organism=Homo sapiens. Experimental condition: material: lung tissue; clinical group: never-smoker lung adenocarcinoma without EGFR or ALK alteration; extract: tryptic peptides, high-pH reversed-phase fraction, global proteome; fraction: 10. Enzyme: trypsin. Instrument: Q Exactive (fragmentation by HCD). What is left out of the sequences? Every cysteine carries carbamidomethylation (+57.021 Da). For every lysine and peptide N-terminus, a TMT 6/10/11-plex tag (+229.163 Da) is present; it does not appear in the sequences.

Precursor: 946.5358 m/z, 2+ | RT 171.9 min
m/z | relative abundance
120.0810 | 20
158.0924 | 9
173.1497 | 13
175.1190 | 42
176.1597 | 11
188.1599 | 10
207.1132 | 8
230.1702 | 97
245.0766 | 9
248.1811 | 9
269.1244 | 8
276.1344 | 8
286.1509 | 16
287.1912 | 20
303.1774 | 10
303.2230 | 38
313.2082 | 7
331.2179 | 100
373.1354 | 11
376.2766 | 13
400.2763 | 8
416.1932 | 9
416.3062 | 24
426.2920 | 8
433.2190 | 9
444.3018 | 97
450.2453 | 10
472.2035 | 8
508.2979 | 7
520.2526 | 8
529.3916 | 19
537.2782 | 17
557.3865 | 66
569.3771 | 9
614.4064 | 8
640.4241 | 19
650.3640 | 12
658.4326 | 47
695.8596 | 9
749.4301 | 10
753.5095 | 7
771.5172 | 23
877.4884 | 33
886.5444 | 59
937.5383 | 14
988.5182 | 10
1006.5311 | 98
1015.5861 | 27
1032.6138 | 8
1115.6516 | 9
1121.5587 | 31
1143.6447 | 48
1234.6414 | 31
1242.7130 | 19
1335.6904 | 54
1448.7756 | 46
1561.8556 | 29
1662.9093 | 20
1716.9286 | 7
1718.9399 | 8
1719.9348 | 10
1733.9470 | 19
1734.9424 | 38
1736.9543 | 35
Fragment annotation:
  175.1190 y1
  303.1774 y2
  450.2453 y3
  537.2782 y4
  650.3640 y5
  749.4301 y6
  877.4884 y7
  1006.5311 y8
  1121.5587 y9
  1234.6414 y10
  1335.6904 y11
  1448.7756 y12
  1561.8556 y13
  331.2179 b1
  444.3018 b2
  557.3865 b3
  658.4326 b4
  771.5172 b5
  886.5444 b6
  1015.5861 b7
  1143.6447 b8
  1242.7130 b9
  158.0924 y1-NH3
  286.1509 y2-NH3
  433.2190 y3-NH3
  520.2526 y4-NH3
  988.5182 y8-H2O
  426.2920 b2-H2O
  640.4241 b4-H2O
  753.5095 b5-H2O
  303.2230 a1
  416.3062 a2
  529.3916 a3
  1115.6516 a8
  937.5383 precursor-H2O(2+)
  245.0766 internal DE
  276.1344 internal FQ
  373.1354 internal DEQ
  472.2035 internal DEQV
  120.0810 Imm-F
  230.1702 intact tag
Peptide call: TLLTLDEQVLSFQR
Estimated confidence: very high
Mods: only the fixed ones
Precursor error: -2.5 ppm
Share of listed intensity explained: 81%
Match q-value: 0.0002
Source protein: Signal-induced proliferation-associated protein 1 (SIPA1, Q96FS4)
Taxon: Homo sapiens